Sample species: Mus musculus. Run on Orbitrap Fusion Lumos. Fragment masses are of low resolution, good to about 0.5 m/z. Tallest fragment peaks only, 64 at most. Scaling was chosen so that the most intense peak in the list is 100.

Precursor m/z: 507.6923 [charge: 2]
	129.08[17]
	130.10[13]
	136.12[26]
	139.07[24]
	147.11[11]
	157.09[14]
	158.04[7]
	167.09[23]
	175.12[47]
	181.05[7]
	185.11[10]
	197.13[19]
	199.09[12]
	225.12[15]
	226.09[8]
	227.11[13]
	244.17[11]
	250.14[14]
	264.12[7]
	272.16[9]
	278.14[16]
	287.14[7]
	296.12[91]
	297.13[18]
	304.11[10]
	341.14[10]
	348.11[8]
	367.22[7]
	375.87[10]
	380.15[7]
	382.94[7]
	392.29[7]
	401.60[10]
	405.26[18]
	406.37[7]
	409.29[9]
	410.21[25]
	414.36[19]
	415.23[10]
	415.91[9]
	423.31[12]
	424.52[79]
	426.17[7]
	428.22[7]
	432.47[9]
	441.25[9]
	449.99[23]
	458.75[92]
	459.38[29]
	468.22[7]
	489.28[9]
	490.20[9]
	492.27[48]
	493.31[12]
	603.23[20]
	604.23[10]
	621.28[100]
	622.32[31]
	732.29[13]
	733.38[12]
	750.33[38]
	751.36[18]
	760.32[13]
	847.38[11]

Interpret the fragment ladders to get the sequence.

The precursor appears at m/z 507.6923 with charge 2+; its neutral mass is 1013.370 Da.

y-ion ladder, read starting at the C-terminus, from H2O plus a proton (19.018):
y1 175.12: +156.10 = R
y2 304.11: +128.99 = E
y3 405.26: +101.15 = T
y4 492.27: +87.01 = S
y5 621.28: +129.01 = E
y6 750.33: +129.05 = E
y7 847.38: +97.05 = P
Interval from the last y ion to the full peptide (MH+): 167.00 = residues not identified by this step

These singly charged ions give only part of the sequence: (167.00 Da)PEESTER.

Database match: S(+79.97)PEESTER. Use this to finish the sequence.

S(+79.97) accounts for the 167.00 gap (calc. 166.998).
Calculated mass 1013.370 Da; observed 1013.370 Da.

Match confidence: 0.99
Interpreted peaks: y1 at 175.12, y2 at 304.11, y3 at 405.26, y4 at 492.27, y5 at 621.28, y6 at 750.33, y6 2+ at 375.87, y7 at 847.38, y7 2+ at 424.52, y1-H2O at 157.09, y2-NH3 at 287.14, y5-H2O at 603.23, y6-H2O at 732.29, b2-H3PO4 at 167.09, b3-H3PO4 at 296.12, prec-H3PO4 2+ at 458.75, y4 iso1 at 493.31, y5 iso1 at 622.32, y6 iso1 at 751.36